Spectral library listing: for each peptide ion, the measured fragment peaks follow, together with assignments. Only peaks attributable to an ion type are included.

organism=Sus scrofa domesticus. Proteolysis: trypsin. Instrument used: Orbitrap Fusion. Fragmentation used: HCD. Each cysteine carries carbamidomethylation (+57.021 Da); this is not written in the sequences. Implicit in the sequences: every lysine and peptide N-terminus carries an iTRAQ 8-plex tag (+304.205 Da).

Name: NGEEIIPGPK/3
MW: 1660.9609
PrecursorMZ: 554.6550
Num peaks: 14
274.686 310 y2 2+
351.726 158 y4 2+
419.249 155 b1
451.314 824 y1
476.272 115 b2
548.368 346 y2
605.312 186 b3
605.391 187 y3
702.440 435 y4
706.363 179 a4
734.358 999 b4
819.445 123 a5
847.442 414 b5
960.528 108 b6
Confidence in the match: confident

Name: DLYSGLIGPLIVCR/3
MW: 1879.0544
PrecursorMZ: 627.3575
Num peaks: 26
127.087 137 internal-GP-CO
136.076 535 immonium Y
155.082 228 internal-GP
175.119 377 y1
183.149 242 internal-PL-CO
211.144 232 internal-PL
268.166 252 internal-IGP
318.124 188 y2-NH3
324.230 96 internal-PLI
335.148 103 y2
420.235 893 b1
434.225 217 y3
505.327 126 a2
533.319 779 b2
547.302 450 y4
660.392 360 y5
668.388 163 a3
696.386 231 b3
757.440 547 y6
783.414 139 b4
814.460 928 y7
822.426 251 b5-H2O
840.437 999 b5
925.526 227 a6
927.545 277 y8
953.521 402 b6
Confidence in the match: confident

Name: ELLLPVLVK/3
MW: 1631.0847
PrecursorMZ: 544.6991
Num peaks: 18
169.134 439 internal-PV-CO
185.165 76 internal-VL-CO
197.129 334 internal-PV
213.160 44 internal-VL
310.213 135 internal-LPV
406.254 35 a1
434.250 618 b1
451.314 757 y1
519.341 131 a2
547.335 837 b2
550.382 418 y2
632.423 143 a3
660.419 999 b3
663.467 330 y3
762.537 67 y4
773.503 534 b4
859.587 101 y5
969.623 76 b6
Confidence in the match: confident